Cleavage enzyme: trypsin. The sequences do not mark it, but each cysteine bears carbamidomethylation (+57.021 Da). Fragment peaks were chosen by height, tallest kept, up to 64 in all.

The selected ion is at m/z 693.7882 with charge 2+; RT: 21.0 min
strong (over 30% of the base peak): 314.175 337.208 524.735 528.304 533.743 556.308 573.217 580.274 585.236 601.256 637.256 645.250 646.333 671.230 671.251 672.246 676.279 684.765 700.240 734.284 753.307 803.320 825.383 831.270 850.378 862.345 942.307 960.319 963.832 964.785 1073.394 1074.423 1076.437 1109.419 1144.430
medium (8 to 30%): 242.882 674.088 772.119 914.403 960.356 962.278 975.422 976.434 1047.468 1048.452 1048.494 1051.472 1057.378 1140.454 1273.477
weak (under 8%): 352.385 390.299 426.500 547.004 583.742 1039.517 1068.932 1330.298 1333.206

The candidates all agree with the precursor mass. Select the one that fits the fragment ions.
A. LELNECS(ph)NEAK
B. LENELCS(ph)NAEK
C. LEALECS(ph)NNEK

Choice C, LEALECS(ph)NNEK.

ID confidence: confident
Matched peaks:
- 314.175: b3
- 528.304: a5
- 556.308: b5
- 671.230: y5
- 684.765: precursor-H2O++
- 831.270: y6
- 862.345: y7-H3PO4
- 942.307: y7-H2O
- 960.319: y7
- 975.422: y8-H3PO4
- 1073.394: y8
- 1144.430: y9
- 1273.477: y10